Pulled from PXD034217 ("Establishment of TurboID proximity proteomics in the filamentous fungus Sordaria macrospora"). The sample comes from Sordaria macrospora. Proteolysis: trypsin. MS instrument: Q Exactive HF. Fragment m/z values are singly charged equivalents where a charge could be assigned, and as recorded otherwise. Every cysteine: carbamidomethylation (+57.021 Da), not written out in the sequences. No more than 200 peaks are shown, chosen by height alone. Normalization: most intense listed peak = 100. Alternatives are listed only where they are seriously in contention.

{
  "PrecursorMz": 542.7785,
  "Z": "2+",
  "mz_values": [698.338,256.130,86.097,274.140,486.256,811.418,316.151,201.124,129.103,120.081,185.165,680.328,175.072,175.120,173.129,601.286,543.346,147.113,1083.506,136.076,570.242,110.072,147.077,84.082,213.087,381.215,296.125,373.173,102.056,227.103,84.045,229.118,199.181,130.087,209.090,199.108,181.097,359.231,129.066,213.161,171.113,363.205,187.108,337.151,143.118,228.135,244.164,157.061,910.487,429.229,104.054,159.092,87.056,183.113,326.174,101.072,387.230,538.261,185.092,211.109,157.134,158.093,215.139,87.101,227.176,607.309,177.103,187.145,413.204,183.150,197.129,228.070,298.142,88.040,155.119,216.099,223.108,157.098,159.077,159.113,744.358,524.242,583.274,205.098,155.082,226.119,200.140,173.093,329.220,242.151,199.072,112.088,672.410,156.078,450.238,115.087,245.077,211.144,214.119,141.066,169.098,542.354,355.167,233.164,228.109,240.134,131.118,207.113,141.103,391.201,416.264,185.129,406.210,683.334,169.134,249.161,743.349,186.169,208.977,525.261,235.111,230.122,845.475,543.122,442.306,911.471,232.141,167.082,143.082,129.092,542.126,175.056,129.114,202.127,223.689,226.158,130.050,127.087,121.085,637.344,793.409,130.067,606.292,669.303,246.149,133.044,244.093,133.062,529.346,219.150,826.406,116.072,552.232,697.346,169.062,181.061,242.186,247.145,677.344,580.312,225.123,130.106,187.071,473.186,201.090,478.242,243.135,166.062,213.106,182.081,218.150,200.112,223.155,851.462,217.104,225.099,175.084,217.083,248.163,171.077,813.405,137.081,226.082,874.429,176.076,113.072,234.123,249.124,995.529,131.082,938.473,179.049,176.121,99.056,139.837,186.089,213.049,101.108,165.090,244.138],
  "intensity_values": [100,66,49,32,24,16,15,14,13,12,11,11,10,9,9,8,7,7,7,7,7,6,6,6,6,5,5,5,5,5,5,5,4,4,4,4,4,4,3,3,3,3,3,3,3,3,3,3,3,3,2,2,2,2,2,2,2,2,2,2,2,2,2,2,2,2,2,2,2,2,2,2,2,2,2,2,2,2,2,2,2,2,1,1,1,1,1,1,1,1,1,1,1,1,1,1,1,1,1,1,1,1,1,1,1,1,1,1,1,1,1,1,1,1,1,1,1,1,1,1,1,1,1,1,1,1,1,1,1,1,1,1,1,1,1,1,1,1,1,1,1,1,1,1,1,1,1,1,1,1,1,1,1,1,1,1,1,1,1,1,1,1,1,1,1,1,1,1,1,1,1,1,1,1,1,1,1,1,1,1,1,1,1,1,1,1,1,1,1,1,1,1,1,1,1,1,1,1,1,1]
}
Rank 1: SSVIPDLN[Ammonia-loss]EK
How sure: moderate, 70%
Not ruled out: something else [very weak, 30%]
Annotated peaks: 84.045: imm E-18, 84.082: imm K-17, 86.097: imm L/I, 87.101: imm L/I+i, 88.040: imm D, 101.108: imm K, 102.056: imm E, 129.103: y1-18, 130.087: y1-17, 147.077: a2, 147.113: y1, 157.061: b2-18, 159.113: int. SV-28, 169.098: int. SV-18, 175.072: b2, 176.076: b2+i, 183.113: int. LN[Ammonia-loss]-28, 183.150: int. IP-28, 185.092: int. PD-28, 185.165: int. VI-28, 186.169: int. VI-28+i, 187.108: int. SV, 201.124: int. DL-28, 202.127: int. DL-28+i, 211.109: int. LN[Ammonia-loss], 211.144: int. IP, 213.087: int. PD, 213.161: int. VI, 229.118: int. DL, 230.122: int. DL+i, 246.149: a3, 256.130: b3-18, 274.140: b3, 326.174: int. IPD, 355.167: y3-18, 359.231: a4, 373.173: y3, 387.230: b4, 406.210: y7(2+), 486.256: y4, 552.232: int. PDLN[Ammonia-loss]E, 583.274: y5-18, 601.286: y5, 680.328: y6-18, 698.338: y6, 793.409: y7-18, 811.418: y7, 910.487: y8